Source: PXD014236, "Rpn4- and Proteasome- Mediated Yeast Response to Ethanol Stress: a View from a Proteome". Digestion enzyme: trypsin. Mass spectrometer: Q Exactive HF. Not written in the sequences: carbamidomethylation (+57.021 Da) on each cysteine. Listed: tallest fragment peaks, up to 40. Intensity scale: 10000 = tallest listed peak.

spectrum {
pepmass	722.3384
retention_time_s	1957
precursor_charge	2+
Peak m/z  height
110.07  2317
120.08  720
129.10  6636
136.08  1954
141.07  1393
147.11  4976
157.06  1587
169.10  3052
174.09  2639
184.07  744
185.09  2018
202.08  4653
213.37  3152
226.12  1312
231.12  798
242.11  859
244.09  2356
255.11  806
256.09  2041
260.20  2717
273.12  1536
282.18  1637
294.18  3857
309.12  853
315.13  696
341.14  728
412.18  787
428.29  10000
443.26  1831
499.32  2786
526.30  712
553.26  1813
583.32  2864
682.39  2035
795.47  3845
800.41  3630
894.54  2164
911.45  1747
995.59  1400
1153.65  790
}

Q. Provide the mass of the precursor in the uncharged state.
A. From (m/z − 1.00728) × 2 we get 1442.662 Da.

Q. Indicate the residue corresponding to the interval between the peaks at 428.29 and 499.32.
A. Delta = 71.03; match: alanine (A) (residue mass 71.04).

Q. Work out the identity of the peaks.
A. y1 (147.11), y2 (260.20), y4 (428.29), y5 (499.32), y8 (800.41), b2 (202.08), b3 (273.12), y1-H2O (129.10), y9-NH3 (911.45), b2-H2O (184.07), b3-H2O (255.11), b3-NH3 (256.09), a2 (174.09), internal AP (169.10), internal AGD (244.09), internal PAL (282.18), internal DAQ (315.13)

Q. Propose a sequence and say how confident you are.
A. NSAGDAQGDEAPALK [99%]

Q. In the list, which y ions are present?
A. y1, y2, y4, y5 and y8.

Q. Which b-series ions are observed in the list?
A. b2 and b3.